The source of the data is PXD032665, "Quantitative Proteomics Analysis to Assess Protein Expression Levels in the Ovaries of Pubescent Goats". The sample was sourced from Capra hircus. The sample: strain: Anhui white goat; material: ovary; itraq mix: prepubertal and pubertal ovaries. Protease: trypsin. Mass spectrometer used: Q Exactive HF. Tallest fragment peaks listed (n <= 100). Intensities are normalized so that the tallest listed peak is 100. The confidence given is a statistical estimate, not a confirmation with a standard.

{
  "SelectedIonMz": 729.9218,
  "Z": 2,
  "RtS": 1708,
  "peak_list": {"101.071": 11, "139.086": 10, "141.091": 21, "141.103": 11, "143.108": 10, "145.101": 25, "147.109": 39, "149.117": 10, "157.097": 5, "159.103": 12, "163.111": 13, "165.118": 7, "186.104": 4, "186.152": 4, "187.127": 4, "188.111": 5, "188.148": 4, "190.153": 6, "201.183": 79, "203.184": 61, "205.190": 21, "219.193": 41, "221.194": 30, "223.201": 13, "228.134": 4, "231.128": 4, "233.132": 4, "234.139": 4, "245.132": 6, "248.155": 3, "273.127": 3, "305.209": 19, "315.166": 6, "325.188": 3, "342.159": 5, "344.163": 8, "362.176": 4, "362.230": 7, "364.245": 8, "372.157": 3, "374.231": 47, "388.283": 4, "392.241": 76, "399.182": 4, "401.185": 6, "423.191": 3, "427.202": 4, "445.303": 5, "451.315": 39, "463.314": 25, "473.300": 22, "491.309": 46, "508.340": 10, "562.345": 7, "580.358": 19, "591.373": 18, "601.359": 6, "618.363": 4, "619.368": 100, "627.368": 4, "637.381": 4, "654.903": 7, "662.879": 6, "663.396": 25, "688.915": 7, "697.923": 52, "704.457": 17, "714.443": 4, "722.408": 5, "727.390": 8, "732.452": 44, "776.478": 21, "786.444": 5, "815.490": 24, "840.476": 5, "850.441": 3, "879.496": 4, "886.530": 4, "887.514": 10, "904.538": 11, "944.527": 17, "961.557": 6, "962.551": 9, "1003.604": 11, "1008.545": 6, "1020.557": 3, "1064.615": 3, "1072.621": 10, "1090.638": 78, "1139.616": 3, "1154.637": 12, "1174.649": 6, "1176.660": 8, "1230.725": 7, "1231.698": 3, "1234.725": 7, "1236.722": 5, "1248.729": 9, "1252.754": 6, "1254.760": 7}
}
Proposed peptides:
  (itraq8)-SVQLM(ox)EK(itraq8) (almost certain)
PTMs: an iTRAQ 8-plex tag on the N-terminus, oxidation on M5 and an iTRAQ 8-plex tag on K7 | Chemical formula: C49[13C]14H111N15[15N]2O19S | Calculated mass: 1457.8373 Da | Error: -5.7 ppm | Cleavages seen: 6 of 6 | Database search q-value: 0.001 | Observed mass: 1457.829 Da
Annotated peaks: imm(Q) = 101.071 | intact tag = 305.209 | a1 = 364.245 | b1 = 392.241 | y1 = 451.315 | a2 = 463.314 | b2-H2O = 473.300 | b2 = 491.309 | y2-H2O = 562.345 | y2 = 580.358 | a3 = 591.373 | b3-H2O = 601.359 | b3 = 619.368 | y3-CH4SO = 663.396 | parent-CH4SO 2+ = 697.923 | a4 = 704.457 | b4-H2O = 714.443 | y3 = 727.390 | b4 = 732.452 | y4-CH4SO = 776.478 | b5-CH4SO = 815.490 | y4 = 840.476 | b5 = 879.496 | y5-CH4SO = 904.538 | b6-CH4SO = 944.527 | y6-CH4SO = 1003.604